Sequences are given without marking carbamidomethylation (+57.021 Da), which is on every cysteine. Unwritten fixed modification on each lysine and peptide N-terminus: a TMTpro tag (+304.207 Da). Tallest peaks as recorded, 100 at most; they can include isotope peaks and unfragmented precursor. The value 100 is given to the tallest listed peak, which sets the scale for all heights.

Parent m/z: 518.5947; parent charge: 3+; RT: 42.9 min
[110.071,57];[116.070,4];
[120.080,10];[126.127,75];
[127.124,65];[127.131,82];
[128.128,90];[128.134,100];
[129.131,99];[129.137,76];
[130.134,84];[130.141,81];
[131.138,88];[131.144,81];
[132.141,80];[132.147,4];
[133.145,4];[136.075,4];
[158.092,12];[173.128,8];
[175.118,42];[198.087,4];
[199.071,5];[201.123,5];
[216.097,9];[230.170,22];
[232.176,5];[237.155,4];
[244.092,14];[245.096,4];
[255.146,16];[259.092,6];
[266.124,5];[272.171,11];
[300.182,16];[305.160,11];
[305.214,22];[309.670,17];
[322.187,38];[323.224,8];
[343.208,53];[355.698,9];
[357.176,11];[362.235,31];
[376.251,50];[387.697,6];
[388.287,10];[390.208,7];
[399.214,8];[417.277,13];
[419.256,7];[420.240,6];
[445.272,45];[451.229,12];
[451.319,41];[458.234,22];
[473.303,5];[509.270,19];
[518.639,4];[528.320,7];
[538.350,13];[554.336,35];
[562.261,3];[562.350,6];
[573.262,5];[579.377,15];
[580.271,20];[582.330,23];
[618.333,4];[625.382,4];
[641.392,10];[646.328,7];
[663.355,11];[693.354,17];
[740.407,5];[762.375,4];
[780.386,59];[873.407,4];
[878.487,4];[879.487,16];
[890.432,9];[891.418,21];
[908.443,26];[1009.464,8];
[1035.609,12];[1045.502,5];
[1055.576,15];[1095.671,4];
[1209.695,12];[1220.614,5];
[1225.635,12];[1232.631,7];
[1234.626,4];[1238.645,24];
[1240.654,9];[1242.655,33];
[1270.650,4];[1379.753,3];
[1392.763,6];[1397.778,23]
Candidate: GM(+15.99)HQSIEEFR
Confidence: 99%
Lower-ranked matches: none in contention
Modified residues: oxidation on M2
Elemental formula: C60[13C]7H105N17[15N]2O21S
Calculated mass: 1552.7629 Da
Precursor mass error: -0.4 ppm
Source protein: Plectin (Plec, Q9QXS1)
Residues: 705-714
Species: Mus musculus
Matched peaks: H immonium = 110.07 | F immonium = 120.08 | reporter ion = 126.13 | reporter ion = 127.12 | reporter ion = 127.13 | reporter ion = 128.13 | reporter ion = 128.13 | reporter ion = 129.13 | reporter ion = 129.14 | reporter ion = 130.13 | reporter ion = 130.14 | reporter ion = 131.14 | reporter ion = 131.14 | reporter ion = 132.14 | reporter ion = 132.15 | reporter ion = 133.15 | y1-NH3 = 158.09 | y1 = 175.12 | y2-NH3 = 305.16 | tag ion = 305.21 | y2 = 322.19 | b1 = 362.24 | b4++ = 387.70 | b2-CH4SO = 445.27 | y3 = 451.23 | b2 = 509.27 | y4-H2O = 562.26 | y4 = 580.27 | b3-CH4SO = 582.33 | a3 = 618.33 | b3 = 646.33 | y5 = 693.35 | y6-H2O = 762.38 | y6 = 780.39 | y7-H2O = 890.43 | y7-NH3 = 891.42 | y7 = 908.44 | y8 = 1045.50

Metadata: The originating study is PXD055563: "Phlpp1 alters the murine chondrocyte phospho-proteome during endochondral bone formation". Taxon: Mus musculus. Digestion of the proteins employed trypsin. Spectrometer: Orbitrap Fusion Lumos.